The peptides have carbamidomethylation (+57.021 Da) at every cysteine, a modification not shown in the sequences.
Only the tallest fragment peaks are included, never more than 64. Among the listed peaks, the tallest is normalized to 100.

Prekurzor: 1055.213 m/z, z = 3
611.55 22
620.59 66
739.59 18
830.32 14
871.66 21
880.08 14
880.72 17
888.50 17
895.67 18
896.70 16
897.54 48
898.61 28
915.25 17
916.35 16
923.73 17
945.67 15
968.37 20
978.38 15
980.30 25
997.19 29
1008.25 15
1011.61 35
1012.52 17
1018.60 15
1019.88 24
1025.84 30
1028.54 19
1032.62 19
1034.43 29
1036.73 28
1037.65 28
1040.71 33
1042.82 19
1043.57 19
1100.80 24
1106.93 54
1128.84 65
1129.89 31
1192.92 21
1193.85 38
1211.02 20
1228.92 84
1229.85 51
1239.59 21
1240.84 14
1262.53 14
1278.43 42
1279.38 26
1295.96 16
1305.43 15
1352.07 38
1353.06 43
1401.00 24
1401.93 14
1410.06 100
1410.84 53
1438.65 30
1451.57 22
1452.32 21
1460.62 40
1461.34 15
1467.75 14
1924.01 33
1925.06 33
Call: EQ(deam)IEQAVRQILEAIGEDPN(deam)REGLLDTPK
Est. probability: 20%
Other candidates: EQIEQ(deam)AVRQILEAIGEDPN(deam)REGLLDTPK (prob. 15%); EQIEQAVRQ(deam)ILEAIGEDPN(deam)REGLLDTPK (prob. 15%); EQ(deam)IEQAVRQILEAIGEDPNREGLLDTPK at M+1 (prob. 5%); other (prob. 45%)
Annotation (first sequence): 888.50 (y24+++); 1028.54 (y9); 1211.02 (b21++); 1239.59 (b22++); 1295.96 (b23++); 1353.06 (b24++); 1410.06 (b25++); 1438.65 (b12); 1460.62 (b26++); 1467.75 (y13-NH3); 1924.01 (b17); 1925.06 (b17 isotope)

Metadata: In terms of species, the sample is from Bacillus subtilis subsp. subtilis str. 168. Sample conditions: strain: 168 trp+; material: cells (intracellular proteins); extract: Lys-C digest; method: LTQ Orbitrap Elite, CID. Ions fragmented via CID. Fragment m/z values are accurate only to about 0.5.